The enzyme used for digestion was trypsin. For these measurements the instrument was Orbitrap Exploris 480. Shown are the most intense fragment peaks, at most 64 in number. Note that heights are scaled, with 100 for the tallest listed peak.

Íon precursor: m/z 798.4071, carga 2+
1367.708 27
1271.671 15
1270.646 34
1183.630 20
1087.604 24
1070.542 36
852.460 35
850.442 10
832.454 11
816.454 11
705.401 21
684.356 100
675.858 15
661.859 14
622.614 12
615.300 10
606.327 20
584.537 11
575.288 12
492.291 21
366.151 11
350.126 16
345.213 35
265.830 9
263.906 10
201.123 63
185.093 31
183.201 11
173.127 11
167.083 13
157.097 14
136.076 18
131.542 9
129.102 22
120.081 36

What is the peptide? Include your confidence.
EVPSIW(diox)FVNFPTK (90%)

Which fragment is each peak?
F immonium = 120.081; y1-H2O = 129.102; int(PS-CO) = 157.097; int(PS-H2O) = 167.083; int(PS) = 185.093; a2 = 201.123; y3 = 345.213; y4 = 492.291; y5 = 606.327; y11++ = 684.356; y6 = 705.401; y7 = 852.460; y8 = 1070.542; y9 = 1183.630; y10 = 1270.646; y11 = 1367.708

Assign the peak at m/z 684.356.
The peak at m/z 684.356 is y11++: the last 11 residues (PSIWFVNFPTK), charge 2+.

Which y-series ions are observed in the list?
y3, y4, y5, y6, y7, y8, y9, y10 and y11.

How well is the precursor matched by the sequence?
Error in ppm: -2.2 (calculated m/z 798.4088).